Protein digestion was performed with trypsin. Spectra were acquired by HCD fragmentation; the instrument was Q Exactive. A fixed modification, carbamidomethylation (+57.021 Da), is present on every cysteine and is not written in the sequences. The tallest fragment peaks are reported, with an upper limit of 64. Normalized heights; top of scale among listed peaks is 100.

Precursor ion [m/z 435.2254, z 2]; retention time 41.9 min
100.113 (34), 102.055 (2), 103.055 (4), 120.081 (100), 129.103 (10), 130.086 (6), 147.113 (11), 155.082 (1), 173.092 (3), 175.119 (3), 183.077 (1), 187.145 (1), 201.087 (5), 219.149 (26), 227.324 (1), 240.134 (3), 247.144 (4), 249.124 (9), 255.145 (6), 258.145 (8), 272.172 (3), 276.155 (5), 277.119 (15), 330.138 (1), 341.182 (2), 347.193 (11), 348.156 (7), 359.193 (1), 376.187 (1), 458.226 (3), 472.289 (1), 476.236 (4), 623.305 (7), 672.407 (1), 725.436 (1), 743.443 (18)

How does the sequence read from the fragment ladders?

The precursor's neutral mass is 868.436 Da, given m/z 435.2254 and charge 2+.

y series | from C-terminus | start H2O + H+ (19.018):
y1 147.113: +128.095 = K
y2 276.155: +129.042 = E
y3 347.193: +71.038 = A
y4 476.236: +129.043 = E
y5 623.305: +147.069 = F
Gap between the last y ion and the whole peptide (MH+): 246.14 = a gap that fits F + V (order open)

These steps get as far as {246.14}FEAEK, leaving the gaps open.

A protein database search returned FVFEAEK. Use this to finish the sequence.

- FV: calculated 246.137, observed 246.14
Whole peptide: calculated 868.433 Da, measured 868.436.

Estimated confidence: 99%
Peak annotations:
* 120.08 = immonium F
* 219.15 = a2
* 277.12 = int FE
* 147.11 = y1
* 347.19 = y3
* 129.10 = y1-H2O
* 249.12 = int FE-CO
* 258.15 = y2-H2O
* 623.31 = y5
* 348.16 = int FEA
* 130.09 = y1-NH3
* 276.16 = y2
* 201.09 = int EA
* 247.14 = b2
* 476.24 = y4
* 173.09 = int EA-CO
* 458.23 = y4-H2O
* 102.06 = immonium E
* 376.19 = int VFE
* 183.08 = int EA-H2O